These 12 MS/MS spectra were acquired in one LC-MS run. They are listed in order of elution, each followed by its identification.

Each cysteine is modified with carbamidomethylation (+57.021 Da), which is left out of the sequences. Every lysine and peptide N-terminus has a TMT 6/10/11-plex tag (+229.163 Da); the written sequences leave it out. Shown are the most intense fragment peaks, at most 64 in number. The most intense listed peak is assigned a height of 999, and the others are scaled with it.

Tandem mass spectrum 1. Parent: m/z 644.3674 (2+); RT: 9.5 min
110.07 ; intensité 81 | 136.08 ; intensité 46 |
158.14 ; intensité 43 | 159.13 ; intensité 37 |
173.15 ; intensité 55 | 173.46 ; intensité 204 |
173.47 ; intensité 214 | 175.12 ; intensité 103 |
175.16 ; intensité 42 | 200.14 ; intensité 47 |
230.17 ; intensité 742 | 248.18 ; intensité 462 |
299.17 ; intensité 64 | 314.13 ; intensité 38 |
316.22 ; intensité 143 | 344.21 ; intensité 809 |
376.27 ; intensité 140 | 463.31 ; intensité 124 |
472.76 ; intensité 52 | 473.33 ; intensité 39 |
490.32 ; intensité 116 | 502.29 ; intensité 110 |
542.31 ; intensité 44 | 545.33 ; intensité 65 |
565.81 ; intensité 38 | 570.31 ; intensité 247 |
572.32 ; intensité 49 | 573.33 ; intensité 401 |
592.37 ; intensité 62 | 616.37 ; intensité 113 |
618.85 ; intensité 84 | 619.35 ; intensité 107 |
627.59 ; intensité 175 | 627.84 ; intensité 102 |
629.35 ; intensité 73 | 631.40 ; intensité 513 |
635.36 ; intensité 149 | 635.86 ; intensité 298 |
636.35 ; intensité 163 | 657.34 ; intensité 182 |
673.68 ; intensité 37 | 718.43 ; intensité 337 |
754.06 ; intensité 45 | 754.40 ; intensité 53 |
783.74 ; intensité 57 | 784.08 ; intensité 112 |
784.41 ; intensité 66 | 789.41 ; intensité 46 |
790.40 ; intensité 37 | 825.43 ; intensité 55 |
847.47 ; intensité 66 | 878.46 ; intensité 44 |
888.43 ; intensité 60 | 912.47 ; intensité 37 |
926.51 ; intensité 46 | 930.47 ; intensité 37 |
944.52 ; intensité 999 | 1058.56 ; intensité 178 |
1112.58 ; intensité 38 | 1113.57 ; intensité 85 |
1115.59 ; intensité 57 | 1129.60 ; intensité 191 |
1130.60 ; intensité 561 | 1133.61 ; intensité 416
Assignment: NPESPASK [confident]
Peak assignments:
y1: 376.27
y2: 463.31
y4: 631.40
y5: 718.43
y6: 847.47
y7: 944.52
y7^2+: 472.76
b1: 344.21
b3: 570.31
b4: 657.34
b5: 754.40
b6: 825.43
b7: 912.47
y7-H2O: 926.51
a1: 316.22
a3: 542.31
precursor-H2O^2+: 635.36
precursor-NH3^2+: 635.86
internal PES: 314.13
cleaved tag: 230.17

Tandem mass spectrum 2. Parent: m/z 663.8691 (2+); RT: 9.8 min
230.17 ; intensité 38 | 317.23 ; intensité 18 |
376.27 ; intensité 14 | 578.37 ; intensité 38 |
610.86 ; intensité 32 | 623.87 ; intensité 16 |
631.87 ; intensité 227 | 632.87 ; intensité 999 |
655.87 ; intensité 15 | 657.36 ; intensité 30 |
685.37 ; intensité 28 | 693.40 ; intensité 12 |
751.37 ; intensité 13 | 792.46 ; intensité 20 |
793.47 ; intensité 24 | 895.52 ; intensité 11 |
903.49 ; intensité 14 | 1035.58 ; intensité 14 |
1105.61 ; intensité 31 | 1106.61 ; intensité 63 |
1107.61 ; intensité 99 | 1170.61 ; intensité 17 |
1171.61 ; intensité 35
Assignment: GM[Oxidation]TVDTTK [probable]
Peak assignments:
y1: 376.27
y3: 578.37
y4: 693.40
y5: 792.46
b5-CH4SO: 685.37
precursor-CH4SO^2+: 631.87
cleaved tag: 230.17

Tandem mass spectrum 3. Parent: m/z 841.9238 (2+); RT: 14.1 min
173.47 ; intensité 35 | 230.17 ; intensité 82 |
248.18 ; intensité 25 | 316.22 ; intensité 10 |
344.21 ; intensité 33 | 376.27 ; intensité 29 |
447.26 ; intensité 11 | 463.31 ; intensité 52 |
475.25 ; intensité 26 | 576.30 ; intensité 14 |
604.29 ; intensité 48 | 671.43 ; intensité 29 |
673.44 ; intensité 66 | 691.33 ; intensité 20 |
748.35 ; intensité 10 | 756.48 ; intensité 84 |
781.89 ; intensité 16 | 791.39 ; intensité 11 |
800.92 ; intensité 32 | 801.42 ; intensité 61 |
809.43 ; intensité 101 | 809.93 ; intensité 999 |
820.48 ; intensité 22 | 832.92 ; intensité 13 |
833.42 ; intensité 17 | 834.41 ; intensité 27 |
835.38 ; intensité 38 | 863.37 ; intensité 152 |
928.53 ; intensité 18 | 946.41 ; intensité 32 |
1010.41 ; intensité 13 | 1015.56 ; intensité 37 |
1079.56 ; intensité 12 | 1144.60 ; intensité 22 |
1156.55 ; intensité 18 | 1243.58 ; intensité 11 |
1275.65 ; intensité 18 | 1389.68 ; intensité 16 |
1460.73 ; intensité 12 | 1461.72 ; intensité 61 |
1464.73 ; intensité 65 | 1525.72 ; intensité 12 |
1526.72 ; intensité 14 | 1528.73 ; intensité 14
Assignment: NMESGDM[Oxidation]PISK [confident]
Peak assignments:
y1: 376.27
y2: 463.31
y4: 673.44
y5: 820.48
y8: 1079.56
b1: 344.21
b2: 475.25
b3: 604.29
b4: 691.33
b5: 748.35
b6: 863.37
b7: 1010.41
y5-CH4SO: 756.48
y7-CH4SO: 928.53
y8-CH4SO: 1015.56
y9-CH4SO: 1144.60
y10-CH4SO: 1275.65
b7-CH4SO: 946.41
b9-CH4SO: 1156.55
b10-CH4SO: 1243.58
a1: 316.22
a2: 447.26
a3: 576.30
a6: 835.38
precursor-CH4SO^2+: 809.93
precursor-H2O^2+: 832.92
cleaved tag: 230.17
precursor-H2O^2+ isotope: 833.42

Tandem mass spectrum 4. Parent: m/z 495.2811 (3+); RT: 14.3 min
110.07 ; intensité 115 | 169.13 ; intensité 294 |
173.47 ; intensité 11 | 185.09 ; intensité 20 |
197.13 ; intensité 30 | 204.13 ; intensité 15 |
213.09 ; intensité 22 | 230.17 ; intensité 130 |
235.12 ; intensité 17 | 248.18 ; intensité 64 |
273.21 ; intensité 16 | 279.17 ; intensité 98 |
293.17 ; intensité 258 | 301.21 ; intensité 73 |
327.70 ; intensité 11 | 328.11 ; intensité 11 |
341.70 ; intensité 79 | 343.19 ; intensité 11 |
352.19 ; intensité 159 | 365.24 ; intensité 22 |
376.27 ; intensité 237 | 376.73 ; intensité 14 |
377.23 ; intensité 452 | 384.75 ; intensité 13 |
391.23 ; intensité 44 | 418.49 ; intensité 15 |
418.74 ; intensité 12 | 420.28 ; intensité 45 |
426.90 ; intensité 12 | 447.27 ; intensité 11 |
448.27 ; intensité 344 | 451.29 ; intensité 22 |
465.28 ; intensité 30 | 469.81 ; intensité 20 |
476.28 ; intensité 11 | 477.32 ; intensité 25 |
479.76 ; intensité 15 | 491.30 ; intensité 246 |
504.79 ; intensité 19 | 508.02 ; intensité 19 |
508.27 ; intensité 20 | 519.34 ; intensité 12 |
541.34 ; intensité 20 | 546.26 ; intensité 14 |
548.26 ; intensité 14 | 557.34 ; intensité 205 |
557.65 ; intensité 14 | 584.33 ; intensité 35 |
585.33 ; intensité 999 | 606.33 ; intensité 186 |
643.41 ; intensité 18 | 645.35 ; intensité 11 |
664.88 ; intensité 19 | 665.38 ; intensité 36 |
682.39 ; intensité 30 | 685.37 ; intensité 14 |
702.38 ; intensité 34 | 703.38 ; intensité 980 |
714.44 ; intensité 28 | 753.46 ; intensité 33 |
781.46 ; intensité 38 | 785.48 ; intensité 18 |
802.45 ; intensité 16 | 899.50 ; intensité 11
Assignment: AFHPVPDDK [confident]
Peak assignments:
y1: 376.27
y2: 491.30
y3: 606.33
y4: 703.38
y4^2+: 352.19
y5: 802.45
y6: 899.50
b1: 301.21
b2: 448.27
b3: 585.33
b3^2+: 293.17
b4: 682.39
b4^2+: 341.70
b5: 781.46
b5^2+: 391.23
y4-H2O: 685.37
y4-H2O^2+: 343.19
a1: 273.21
a2: 420.28
a3: 557.34
a5: 753.46
internal PV-CO: 169.13
internal PD-CO: 185.09
internal PV: 197.13
internal PD: 213.09
internal HP: 235.12
internal PDD: 328.11
imm(H): 110.07
cleaved tag: 230.17

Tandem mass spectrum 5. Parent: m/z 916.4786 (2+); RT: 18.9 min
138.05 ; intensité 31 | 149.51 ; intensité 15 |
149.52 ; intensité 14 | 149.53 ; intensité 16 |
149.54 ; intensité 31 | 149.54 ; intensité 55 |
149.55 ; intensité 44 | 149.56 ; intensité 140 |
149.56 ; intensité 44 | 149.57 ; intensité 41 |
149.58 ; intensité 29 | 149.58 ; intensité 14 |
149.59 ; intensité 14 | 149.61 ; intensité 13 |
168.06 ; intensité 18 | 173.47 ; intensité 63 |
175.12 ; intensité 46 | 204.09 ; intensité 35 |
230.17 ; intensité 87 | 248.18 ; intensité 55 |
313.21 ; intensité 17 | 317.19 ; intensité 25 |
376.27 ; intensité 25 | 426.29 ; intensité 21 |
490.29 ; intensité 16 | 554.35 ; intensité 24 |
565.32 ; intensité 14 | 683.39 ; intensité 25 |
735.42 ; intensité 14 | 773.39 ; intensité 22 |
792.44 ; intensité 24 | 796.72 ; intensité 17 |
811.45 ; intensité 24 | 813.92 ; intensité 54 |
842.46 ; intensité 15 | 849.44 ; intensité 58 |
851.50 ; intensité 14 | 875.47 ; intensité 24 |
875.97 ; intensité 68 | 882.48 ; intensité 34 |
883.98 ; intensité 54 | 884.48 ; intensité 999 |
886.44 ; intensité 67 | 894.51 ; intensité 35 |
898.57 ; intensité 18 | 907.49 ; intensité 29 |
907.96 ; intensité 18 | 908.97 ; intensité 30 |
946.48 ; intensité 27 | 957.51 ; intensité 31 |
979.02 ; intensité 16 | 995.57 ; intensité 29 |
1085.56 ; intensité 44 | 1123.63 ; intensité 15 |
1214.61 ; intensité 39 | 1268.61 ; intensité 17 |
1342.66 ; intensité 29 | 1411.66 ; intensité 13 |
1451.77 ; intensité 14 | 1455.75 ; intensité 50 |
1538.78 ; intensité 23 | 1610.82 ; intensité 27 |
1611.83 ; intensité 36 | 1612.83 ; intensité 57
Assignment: M[Oxidation]LQEQALQQAEAAR [probable]
Peak assignments:
y1: 175.12
y3: 317.19
y7: 773.39
y9: 957.51
y10: 1085.56
y11: 1214.61
y12: 1342.66
y13: 1455.75
b2: 490.29
b6: 946.48
b2-CH4SO: 426.29
b3-CH4SO: 554.35
b4-CH4SO: 683.39
b5-CH4SO: 811.45
b6-CH4SO: 882.48
b7-CH4SO: 995.57
b8-CH4SO: 1123.63
b11-CH4SO: 1451.77
precursor-CH4SO^2+: 884.48
precursor-NH3^2+: 907.96
cleaved tag: 230.17

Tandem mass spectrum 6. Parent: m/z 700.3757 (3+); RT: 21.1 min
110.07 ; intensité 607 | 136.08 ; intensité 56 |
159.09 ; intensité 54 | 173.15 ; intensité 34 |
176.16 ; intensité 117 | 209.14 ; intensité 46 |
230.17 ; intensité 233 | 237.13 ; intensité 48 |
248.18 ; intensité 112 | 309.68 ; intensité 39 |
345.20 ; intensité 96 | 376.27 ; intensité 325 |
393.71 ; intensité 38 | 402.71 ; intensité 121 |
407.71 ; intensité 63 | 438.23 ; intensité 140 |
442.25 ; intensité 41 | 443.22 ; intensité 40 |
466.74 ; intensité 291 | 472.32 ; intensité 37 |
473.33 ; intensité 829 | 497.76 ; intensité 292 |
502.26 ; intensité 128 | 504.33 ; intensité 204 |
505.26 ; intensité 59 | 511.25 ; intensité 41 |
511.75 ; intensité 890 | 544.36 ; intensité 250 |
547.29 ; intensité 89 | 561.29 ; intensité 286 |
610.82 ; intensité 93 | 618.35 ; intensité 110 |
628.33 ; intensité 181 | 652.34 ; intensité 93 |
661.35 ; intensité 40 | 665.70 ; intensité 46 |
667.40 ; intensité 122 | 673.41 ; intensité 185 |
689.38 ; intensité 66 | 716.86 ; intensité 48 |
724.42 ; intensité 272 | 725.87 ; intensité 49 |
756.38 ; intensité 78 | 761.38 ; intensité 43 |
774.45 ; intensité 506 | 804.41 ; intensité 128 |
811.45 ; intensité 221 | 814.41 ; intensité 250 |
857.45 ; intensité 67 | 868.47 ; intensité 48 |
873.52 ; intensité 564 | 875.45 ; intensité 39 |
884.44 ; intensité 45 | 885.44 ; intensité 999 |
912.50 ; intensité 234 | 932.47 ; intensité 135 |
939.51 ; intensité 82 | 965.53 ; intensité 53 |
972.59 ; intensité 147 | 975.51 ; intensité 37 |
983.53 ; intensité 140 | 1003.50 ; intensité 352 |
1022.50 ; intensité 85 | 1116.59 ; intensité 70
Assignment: AGM[Oxidation]IADAGALATSGYQK [confident]
Peak assignments:
y1: 376.27
y2: 504.33
y3: 667.40
y4: 724.42
y5: 811.45
y6: 912.50
y7: 983.53
b3: 505.26
b4: 618.35
b5: 689.38
b6: 804.41
b7: 875.45
b8: 932.47
b9: 1003.50
b10: 1116.59
y7-H2O: 965.53
b8-CH4SO: 868.47
b9-CH4SO: 939.51
a9: 975.51
imm(Y): 136.08
cleaved tag: 230.17

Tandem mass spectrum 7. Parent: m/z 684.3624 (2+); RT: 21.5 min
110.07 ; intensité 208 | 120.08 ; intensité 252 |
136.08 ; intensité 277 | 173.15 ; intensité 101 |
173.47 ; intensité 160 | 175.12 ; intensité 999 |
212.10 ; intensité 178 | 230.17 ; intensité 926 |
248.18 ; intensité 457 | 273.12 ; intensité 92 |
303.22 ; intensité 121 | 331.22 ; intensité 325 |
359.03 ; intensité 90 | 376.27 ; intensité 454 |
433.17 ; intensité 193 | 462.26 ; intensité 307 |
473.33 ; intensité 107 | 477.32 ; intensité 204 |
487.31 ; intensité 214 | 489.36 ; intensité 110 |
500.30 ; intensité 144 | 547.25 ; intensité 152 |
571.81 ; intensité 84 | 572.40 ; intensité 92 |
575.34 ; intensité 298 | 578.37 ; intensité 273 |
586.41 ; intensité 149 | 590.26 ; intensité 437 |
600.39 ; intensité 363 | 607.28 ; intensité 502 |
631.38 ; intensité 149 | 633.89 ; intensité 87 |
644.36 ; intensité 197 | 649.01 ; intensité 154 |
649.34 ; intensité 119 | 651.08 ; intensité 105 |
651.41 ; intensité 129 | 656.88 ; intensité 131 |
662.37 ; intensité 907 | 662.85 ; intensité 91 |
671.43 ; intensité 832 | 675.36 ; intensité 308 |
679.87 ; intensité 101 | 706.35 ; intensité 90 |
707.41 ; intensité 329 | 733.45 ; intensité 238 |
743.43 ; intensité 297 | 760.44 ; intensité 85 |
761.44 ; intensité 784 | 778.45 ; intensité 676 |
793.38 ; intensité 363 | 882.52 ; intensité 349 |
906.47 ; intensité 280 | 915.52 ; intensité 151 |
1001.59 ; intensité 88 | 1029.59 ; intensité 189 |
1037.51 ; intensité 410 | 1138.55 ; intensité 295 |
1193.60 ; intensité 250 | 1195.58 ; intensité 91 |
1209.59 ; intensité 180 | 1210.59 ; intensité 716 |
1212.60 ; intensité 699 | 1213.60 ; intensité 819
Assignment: TMLSVPGYDR [confident]
Peak assignments:
y1: 175.12
y5: 607.28
y6: 706.35
y7: 793.38
y8: 906.47
y9: 1037.51
b1: 331.22
b2: 462.26
b3: 575.34
b4: 662.37
b5: 761.44
b7: 915.52
b9: 1193.60
y2-NH3: 273.12
y5-NH3: 590.26
b4-H2O: 644.36
b5-H2O: 743.43
a1: 303.22
a5: 733.45
precursor-H2O^2+: 675.36
internal PGYD: 433.17
imm(Y): 136.08
cleaved tag: 230.17

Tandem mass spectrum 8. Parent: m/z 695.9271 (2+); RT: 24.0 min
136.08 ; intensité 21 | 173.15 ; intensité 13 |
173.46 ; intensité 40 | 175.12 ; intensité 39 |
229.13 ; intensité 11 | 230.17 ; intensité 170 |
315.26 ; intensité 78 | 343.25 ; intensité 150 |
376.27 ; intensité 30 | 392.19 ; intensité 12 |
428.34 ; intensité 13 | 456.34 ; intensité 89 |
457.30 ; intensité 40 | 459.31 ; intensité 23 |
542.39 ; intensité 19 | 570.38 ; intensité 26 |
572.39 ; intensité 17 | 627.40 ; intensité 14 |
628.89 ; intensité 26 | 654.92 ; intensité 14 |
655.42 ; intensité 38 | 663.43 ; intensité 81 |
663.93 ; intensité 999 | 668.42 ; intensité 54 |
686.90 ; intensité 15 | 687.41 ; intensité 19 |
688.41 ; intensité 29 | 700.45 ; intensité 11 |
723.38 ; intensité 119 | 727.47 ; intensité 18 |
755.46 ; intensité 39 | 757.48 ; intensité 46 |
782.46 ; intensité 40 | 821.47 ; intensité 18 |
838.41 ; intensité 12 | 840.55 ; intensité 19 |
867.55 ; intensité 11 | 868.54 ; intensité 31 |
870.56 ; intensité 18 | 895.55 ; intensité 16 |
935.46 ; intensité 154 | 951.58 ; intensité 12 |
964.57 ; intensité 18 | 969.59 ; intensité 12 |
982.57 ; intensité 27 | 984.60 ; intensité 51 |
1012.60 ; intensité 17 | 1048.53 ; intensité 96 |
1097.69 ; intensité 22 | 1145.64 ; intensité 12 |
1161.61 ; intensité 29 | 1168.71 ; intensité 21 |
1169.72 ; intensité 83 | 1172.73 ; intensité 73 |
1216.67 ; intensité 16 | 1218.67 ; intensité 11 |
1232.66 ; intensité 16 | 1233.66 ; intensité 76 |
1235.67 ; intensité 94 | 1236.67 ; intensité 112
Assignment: LNLGQLM[Oxidation]K [probable]
Peak assignments:
y1: 376.27
y5: 821.47
b1: 343.25
b2: 457.30
b3: 570.38
b4: 627.40
b5: 755.46
b6: 868.54
y2-CH4SO: 459.31
y3-CH4SO: 572.39
y4-CH4SO: 700.45
y5-CH4SO: 757.48
y6-CH4SO: 870.56
y7-CH4SO: 984.60
b7-CH4SO: 951.58
a1: 315.26
a3: 542.39
a5: 727.47
a6: 840.55
precursor-CH4SO^2+: 663.93
precursor-NH3^2+: 687.41
cleaved tag: 230.17
Probably mixed in: ILPDNLSYAR (2+, m/z 695.90): y1 175.12, b2 456.34, b4 668.42, y6 723.38, b5 782.46, y7 838.41, b6 895.55, y8 935.46, b7 982.57, b8 1145.64, b9 1216.67

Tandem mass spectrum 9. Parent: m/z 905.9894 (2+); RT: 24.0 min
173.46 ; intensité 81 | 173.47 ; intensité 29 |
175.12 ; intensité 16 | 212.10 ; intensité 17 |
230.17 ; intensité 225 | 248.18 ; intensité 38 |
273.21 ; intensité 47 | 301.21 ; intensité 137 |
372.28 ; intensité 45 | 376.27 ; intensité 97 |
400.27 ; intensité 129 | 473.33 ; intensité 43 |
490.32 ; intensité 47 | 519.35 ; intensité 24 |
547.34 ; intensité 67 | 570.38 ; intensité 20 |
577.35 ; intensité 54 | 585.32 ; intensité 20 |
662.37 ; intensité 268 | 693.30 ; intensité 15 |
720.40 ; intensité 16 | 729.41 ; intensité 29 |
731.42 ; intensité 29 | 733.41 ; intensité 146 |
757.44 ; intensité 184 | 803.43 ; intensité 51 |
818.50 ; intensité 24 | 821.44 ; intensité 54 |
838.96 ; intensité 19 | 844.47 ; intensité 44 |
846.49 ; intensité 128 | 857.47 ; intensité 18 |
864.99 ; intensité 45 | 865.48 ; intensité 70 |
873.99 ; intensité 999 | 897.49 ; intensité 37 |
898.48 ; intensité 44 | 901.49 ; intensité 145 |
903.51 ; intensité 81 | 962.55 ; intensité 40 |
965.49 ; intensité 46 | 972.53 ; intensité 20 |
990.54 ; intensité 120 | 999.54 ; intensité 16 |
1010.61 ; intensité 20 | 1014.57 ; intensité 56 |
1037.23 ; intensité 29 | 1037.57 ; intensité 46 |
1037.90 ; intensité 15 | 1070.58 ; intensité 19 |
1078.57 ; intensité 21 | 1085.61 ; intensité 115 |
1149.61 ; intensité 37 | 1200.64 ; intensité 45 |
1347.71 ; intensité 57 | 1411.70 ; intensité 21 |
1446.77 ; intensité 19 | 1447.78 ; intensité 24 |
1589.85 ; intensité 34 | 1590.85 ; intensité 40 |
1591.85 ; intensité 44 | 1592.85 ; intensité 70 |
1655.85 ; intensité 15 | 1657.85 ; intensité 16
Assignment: AVFDALGSPM[Oxidation]SNK [confident]
Peak assignments:
y1: 376.27
y2: 490.32
y3: 577.35
y5: 821.44
y7: 965.49
y8: 1078.57
y9: 1149.61
y11: 1411.70
b1: 301.21
b2: 400.27
b3: 547.34
b4: 662.37
b5: 733.41
b6: 846.49
b7: 903.51
b8: 990.54
y5-CH4SO: 757.44
y5-H2O: 803.43
y6-CH4SO: 844.47
y7-CH4SO: 901.49
y8-CH4SO: 1014.57
y9-CH4SO: 1085.61
y10-CH4SO: 1200.64
y11-CH4SO: 1347.71
y12-CH4SO: 1446.77
b8-H2O: 972.53
a1: 273.21
a2: 372.28
a3: 519.35
a8: 962.55
precursor-CH4SO^2+: 873.99
cleaved tag: 230.17
y12-CH4SO isotope: 1447.78

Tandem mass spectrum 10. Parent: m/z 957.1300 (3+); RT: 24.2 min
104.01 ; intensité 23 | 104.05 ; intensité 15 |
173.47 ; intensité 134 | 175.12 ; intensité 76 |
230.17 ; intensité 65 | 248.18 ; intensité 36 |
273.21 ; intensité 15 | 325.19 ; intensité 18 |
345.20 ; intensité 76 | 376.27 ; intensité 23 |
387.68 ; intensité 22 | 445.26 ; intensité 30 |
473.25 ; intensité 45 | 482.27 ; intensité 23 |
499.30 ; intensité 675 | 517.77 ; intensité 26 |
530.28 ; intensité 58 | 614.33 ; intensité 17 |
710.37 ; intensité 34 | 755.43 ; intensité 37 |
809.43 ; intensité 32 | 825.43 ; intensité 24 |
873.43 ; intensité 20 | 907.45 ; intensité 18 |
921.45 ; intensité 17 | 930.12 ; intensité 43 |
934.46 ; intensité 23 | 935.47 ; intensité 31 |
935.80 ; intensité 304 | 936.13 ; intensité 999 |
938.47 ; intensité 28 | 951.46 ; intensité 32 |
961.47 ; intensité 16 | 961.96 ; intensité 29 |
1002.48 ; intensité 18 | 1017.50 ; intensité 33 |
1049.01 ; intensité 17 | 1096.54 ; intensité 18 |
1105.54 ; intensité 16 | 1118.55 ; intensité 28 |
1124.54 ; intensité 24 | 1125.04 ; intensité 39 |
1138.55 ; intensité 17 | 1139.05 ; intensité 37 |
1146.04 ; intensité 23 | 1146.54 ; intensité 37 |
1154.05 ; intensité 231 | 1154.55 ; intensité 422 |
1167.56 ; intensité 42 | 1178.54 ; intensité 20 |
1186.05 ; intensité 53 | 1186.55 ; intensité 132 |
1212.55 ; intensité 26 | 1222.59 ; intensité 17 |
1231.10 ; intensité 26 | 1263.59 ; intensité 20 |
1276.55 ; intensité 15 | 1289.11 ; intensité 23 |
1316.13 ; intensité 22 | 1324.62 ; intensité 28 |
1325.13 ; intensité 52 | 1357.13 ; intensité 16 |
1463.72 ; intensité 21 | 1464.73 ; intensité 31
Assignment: DQGPM[Oxidation]VECNIGFIETYRDPAGVR [probable]
Peak assignments:
y1: 175.12
y5: 499.30
y6: 614.33
y9^2+: 517.77
y16^2+: 934.46
b1: 345.20
b2: 473.25
b3: 530.28
b6: 873.43
b7: 1002.48
b9: 1276.55
b18^2+: 1186.05
y5-NH3: 482.27
y9-NH3: 1017.50
y13-NH3: 1463.72
b5-CH4SO: 710.37
b6-CH4SO: 809.43
b7-CH4SO: 938.47
b9-CH4SO: 1212.55
a2: 445.26
precursor-CH4SO^3+: 935.80
precursor-NH3^3+: 951.46
internal PAGV: 325.19
imm(M): 104.05
cleaved tag: 230.17
b18^2+ isotope: 1186.55
y13-NH3 isotope: 1464.73

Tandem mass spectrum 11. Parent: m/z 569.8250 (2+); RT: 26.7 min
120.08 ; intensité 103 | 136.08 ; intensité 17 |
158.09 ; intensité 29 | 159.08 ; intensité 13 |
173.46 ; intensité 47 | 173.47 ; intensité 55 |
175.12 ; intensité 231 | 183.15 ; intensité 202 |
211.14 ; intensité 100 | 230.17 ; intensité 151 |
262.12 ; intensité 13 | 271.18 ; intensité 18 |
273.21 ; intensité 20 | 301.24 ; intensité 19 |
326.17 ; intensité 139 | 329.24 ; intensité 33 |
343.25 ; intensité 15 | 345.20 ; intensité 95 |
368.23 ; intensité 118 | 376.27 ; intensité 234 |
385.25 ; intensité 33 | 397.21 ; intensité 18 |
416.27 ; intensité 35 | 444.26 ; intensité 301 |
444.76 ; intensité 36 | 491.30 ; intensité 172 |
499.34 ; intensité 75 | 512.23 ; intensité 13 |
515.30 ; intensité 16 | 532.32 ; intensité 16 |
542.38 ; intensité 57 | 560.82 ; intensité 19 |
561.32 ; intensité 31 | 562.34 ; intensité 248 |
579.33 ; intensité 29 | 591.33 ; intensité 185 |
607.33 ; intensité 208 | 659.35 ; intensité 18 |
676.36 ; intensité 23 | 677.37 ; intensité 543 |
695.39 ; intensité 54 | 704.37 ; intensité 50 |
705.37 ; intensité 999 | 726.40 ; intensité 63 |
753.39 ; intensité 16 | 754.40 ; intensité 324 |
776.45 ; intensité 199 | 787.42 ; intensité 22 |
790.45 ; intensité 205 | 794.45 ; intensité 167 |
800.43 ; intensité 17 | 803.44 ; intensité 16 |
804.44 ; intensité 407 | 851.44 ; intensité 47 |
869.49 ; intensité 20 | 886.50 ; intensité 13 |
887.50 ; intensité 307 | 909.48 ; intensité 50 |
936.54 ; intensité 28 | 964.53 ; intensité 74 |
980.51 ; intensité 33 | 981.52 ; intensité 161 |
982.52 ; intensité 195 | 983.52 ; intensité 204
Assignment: DVYFPLR [confident]
Peak assignments:
y1: 175.12
y3: 385.25
y4: 532.32
y5: 695.39
y6: 794.45
b1: 345.20
b2: 444.26
b3: 607.33
b4: 754.40
b5: 851.44
b6: 964.53
y1-NH3: 158.09
y2-NH3: 271.18
y3-NH3: 368.23
y4-NH3: 515.30
a2: 416.27
a3: 579.33
a4: 726.40
a6: 936.54
precursor-H2O^2+: 560.82
imm(F): 120.08
imm(Y): 136.08
cleaved tag: 230.17

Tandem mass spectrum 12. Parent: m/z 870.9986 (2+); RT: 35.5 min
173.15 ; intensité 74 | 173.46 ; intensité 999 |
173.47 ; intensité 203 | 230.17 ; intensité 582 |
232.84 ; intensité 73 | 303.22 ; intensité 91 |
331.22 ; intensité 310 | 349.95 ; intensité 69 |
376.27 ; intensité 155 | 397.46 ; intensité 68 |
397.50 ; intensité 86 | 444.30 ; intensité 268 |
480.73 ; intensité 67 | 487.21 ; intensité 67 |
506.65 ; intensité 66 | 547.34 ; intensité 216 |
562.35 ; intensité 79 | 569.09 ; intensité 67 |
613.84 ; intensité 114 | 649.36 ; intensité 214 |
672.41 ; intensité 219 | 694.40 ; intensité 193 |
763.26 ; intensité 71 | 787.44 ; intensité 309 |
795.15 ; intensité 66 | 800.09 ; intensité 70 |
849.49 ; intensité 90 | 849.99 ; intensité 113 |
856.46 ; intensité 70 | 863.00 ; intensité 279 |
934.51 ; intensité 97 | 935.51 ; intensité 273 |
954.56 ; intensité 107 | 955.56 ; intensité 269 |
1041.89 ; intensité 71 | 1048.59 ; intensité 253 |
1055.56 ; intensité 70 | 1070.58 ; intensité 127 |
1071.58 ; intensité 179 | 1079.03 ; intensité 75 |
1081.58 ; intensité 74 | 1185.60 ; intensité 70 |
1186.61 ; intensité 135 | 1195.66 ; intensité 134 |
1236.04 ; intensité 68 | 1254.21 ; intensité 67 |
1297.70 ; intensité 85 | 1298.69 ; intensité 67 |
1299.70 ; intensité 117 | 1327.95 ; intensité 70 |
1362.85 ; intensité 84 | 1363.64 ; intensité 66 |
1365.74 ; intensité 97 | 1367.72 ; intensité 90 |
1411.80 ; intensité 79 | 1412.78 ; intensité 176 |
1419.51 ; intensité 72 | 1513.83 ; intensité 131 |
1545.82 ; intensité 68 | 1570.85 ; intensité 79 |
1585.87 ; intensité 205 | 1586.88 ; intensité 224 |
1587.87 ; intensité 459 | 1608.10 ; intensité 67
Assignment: TIIDDFLFGNK [confident]
Peak assignments:
y1: 376.27
y3: 547.34
y4: 694.40
y6: 954.56
y9: 1297.70
y9^2+: 649.36
b1: 331.22
b2: 444.30
b4: 672.41
b5: 787.44
b6: 934.51
b10: 1365.74
a1: 303.22
cleaved tag: 230.17

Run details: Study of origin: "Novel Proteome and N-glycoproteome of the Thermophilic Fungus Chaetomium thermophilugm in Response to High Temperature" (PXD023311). The sample originates from Thermochaetoides thermophila. Conditions of this sample: strain: CGMCC 3.17990; material: mycelium; medium: CCM medium; time: 3 days growth; temperature: 30, 50 and 55 °C mixed in one TMT set; fraction: 14. The proteins underwent trypsin digestion. The fragmentation method was HCD, and the measurements were made on Q Exactive Plus.